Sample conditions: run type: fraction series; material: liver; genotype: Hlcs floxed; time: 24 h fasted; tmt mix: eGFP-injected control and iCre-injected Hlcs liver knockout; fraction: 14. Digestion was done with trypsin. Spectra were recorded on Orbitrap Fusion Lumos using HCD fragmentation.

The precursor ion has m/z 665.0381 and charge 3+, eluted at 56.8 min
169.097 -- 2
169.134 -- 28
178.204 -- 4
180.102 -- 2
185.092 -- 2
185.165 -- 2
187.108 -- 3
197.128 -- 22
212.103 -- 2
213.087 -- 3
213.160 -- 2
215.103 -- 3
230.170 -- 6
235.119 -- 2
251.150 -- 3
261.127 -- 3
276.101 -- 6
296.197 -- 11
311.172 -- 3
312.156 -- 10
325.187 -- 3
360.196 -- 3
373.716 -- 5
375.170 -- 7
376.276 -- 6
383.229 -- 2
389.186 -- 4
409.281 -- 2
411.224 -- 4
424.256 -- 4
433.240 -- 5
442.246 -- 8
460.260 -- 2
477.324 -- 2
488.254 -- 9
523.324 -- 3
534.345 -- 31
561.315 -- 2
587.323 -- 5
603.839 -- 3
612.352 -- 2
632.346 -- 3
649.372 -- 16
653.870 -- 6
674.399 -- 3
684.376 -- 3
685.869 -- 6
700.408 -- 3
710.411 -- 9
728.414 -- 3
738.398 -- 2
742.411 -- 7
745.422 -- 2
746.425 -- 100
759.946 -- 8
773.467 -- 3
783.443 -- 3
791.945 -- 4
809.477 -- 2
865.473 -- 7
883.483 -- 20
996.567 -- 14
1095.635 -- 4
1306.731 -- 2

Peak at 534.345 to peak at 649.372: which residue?
Gap 115.027: aspartate (D), residue mass 115.027.

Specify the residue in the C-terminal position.
Lysine (K).

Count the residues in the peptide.
16 residues.

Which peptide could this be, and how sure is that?
1. VDPVVIM(ox)QVIHPDGTK(tmt) | 99%

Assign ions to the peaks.
376.276 y1; 477.324 y2; 534.345 y3; 649.372 y4; 325.187 y4++; 746.425 y5; 373.716 y5++; 883.483 y6; 442.246 y6++; 996.567 y7; 1095.635 y8; 612.352 y9++; 685.869 y10++; 742.411 y11++; 791.945 y12++; 215.103 b2; 312.156 b3; 411.224 b4; 632.346 y4-NH3; 728.414 y5-H2O; 865.473 y6-H2O; 433.240 y6-H2O++; 603.839 y9-NH3++; 1306.731 y10-CH4SO; 653.870 y10-CH4SO++; 710.411 y11-CH4SO++; 759.946 y12-CH4SO++; 187.108 a2; 383.229 a4; 169.134 internal PV-CO; 185.092 internal DP-CO; 185.165 internal VI-CO; 197.128 internal PV; 213.087 internal DP; 213.160 internal VI; 235.119 internal HP; 251.150 internal IH; 261.127 internal IM(ox); 276.101 internal M(ox)Q; 296.197 internal PVV; 360.196 internal VIM(ox); 375.170 internal M(ox)QV; 389.186 internal IM(ox)Q; 409.281 internal PVVI; 488.254 internal VIM(ox)Q; 684.376 internal PVVIM(ox)Q; 230.170 cleaved tag

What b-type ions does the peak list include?
b2, b3 and b4.